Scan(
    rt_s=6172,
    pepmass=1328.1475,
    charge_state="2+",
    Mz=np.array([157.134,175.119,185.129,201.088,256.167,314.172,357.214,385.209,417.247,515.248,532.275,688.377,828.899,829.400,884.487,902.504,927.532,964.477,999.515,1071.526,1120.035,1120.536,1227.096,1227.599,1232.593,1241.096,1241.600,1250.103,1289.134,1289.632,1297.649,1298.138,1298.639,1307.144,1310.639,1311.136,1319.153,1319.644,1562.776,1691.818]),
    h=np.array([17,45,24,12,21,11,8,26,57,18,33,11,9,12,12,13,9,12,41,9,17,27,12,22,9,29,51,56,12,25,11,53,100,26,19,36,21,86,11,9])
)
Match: ALAELTERDYATVEEFERDLER (99%)
Mods: none | Elemental formula: C114H179N31O42 | Calculated mass: 2654.2824 Da | Precursor error: -0.7 ppm | Bond coverage: 11 of 21 | Observed mass: 2654.280 Da
Matched peaks:
| m/z | ion |
|---|---|
| 157.134 | a_2 |
| 175.119 | y_1 |
| 185.129 | b_2 |
| 201.088 | internal-AE |
| 256.167 | b_3 |
| 314.172 | internal-LAE |
| 357.214 | a_4 |
| 385.209 | b_4 |
| 417.247 | y_3 |
| 515.248 | y_4-NH3 |
| 532.275 | y_4 |
| 688.377 | y_5 |
| 828.899 | y_13^2+ |
| 829.400 | y_13^2+ 13C |
| 884.487 | b_8 |
| 999.515 | b_9 |
| 1120.035 | b_19^2+ |
| 1120.536 | b_19^2+ 13C |
| 1227.096 | y_20-H2O^2+ |
| 1227.599 | y_20-H2O^2+ 13C |
| 1232.593 | b_21-NH3^2+ |
| 1241.096 | b_21^2+ |
| 1241.600 | b_21^2+ 13C |
| 1319.153 | precursor-H2O^2+ |
| 1319.644 | precursor-NH3^2+ |
| 1562.776 | b_14 |
| 1691.818 | b_15 |

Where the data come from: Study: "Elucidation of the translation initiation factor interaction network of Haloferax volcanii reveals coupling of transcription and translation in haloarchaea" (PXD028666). Sampled organism(s): Haloferax volcanii. Nickel-chelating Sepharose affinity eluates dialyzed, trypsin digested, C18 desalted; nanoLC on 50 cm C18 column, Orbitrap Velos Pro, data-dependent CID or HCD MS/MS; Proteome Discoverer SEQUEST search. The sample: material: cytoplasmic extract, nickel affinity eluate; extract: His6-tag co-affinity isolation, tryptic digest. Protease used: trypsin. The measurements used LTQ Orbitrap Velos as the mass spectrometer and HCD for fragmentation.